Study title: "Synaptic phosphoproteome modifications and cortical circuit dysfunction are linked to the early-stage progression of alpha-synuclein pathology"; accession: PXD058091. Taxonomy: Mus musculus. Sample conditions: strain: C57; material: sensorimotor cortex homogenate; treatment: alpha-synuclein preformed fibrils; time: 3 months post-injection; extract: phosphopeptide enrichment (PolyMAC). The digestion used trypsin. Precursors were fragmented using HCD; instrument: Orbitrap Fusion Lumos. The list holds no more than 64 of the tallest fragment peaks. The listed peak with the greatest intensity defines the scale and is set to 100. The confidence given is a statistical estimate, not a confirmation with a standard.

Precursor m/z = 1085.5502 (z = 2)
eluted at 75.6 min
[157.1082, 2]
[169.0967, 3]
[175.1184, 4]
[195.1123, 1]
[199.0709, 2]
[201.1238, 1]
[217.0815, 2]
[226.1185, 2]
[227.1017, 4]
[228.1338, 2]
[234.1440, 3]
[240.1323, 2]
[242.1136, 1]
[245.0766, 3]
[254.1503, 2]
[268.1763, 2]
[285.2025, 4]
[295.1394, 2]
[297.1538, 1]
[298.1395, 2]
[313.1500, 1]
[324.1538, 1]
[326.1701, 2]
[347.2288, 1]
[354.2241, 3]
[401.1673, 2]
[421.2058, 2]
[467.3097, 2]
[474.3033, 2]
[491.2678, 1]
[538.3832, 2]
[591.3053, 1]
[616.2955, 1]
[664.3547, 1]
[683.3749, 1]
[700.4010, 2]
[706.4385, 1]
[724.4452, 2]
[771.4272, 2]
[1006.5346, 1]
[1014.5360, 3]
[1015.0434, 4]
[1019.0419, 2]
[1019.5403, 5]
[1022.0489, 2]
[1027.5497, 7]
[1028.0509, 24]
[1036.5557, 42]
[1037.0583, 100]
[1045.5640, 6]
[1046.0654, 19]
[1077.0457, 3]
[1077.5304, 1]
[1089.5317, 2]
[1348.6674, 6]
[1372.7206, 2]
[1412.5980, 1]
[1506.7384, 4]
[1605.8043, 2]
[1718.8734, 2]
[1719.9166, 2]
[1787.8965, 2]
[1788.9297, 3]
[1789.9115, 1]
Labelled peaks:
m/z 175.12: y1 +R
m/z 474.30: y4 +VIS
m/z 700.40: y6 +PE
m/z 771.43: y7 +A
m/z 1348.67: y11
m/z 1506.74: y13 +GT
m/z 1605.80: y14 +V
m/z 1718.87: y15 +L
m/z 285.20: b2 +RK
m/z 664.35: b5 +S[Phospho]LV
m/z 157.11: y1-H2O
m/z 683.37: y6-NH3
m/z 1787.90: y16-H3PO4
m/z 268.18: b2-NH3
m/z 354.22: b3-H3PO4
m/z 467.31: b4-H3PO4
m/z 724.45: b7-H3PO4
m/z 1372.72: b12-H3PO4
m/z 1036.56: p-H3PO4^2+
m/z 298.14: int. APE
m/z 326.17: int. PEV
m/z 1037.06: p-H3PO4^2+ isotope
Suggested sequence: RKS[Phospho]LVGTPYWMAPEVISR
Certainty: 99%
Lower-ranked matches: -
Modified residues: phosphorylation on S3
Theoretical neutral mass: 2169.0806 Da
Bonds covered: 9 of 17
Neutral mass: 2169.086 Da